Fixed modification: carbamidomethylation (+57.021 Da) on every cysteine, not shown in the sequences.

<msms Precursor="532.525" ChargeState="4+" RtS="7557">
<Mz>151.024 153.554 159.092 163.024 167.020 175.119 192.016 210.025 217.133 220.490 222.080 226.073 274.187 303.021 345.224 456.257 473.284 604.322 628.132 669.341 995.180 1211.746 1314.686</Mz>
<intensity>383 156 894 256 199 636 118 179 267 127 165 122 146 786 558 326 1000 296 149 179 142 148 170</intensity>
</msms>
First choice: PFDGLKHLQATEWMQAVR 0.90
Modifications: none; Formula: C96H147N27O26S; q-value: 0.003; Protein match: Uncharacterized protein (LtaPh_0305800, A0A640K7D3); Taxon: Leishmania tarentolae; Order taken from the database: P1-E12
Peak labels: imm(W) = 159.092 | y1 = 175.119 | a2 = 217.133 | y2 = 274.187 | y3 = 345.224 | y4-NH3 = 456.257 | y4 = 473.284 | y5 = 604.322 | b12^2 = 669.341

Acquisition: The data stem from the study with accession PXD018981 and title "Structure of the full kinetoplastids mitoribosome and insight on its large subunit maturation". Organisms in this study: Leishmania tarentolae and Trypanosoma cruzi cruzi. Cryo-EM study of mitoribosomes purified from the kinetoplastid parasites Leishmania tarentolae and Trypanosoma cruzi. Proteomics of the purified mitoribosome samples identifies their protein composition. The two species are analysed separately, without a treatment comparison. Digest: trypsin. Recorded on Q Exactive.